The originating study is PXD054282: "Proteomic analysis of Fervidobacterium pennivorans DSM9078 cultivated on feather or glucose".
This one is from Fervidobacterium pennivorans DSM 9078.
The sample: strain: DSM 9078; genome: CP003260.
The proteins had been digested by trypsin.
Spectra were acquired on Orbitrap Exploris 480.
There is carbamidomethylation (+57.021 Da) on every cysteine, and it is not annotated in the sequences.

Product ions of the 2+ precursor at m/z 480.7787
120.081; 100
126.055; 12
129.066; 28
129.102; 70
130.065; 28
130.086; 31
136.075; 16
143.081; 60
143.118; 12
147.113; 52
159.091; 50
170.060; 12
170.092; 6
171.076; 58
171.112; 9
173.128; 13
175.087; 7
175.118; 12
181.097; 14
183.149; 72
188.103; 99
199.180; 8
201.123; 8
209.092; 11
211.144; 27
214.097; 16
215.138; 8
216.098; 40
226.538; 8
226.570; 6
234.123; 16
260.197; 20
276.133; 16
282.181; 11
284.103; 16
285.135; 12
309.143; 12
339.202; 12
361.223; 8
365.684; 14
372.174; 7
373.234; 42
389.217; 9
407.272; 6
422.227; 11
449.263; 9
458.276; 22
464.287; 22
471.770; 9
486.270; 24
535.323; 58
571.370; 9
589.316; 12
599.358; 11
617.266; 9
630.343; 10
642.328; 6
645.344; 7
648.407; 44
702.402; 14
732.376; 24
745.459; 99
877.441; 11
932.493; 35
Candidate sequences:
1) NTPLAGFLK: 0.99
Chemical formula: C45H73N11O12
Calculated monoisotopic mass: 959.5440 Da
Mass error: -1.2 ppm
Explained intensity: 58%
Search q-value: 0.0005
Matched peaks:
  120.081 imm F
  129.066 int(AG)
  129.102 y1-H2O
  130.086 y1-NH3
  147.113 y1
  183.149 int(PL-CO)
  188.103 a2
  211.144 int(PL)
  216.098 b2
  260.197 y2
  276.133 int(AGF)
  282.181 int(PLA)
  339.202 int(PLAG)
  373.234 y7++
  389.217 int(LAGF)
  464.287 y4
  471.770 parent-H2O++
  486.270 int(PLAGF)
  535.323 y5
  599.358 int(PLAGFL)
  648.407 y6
  745.459 y7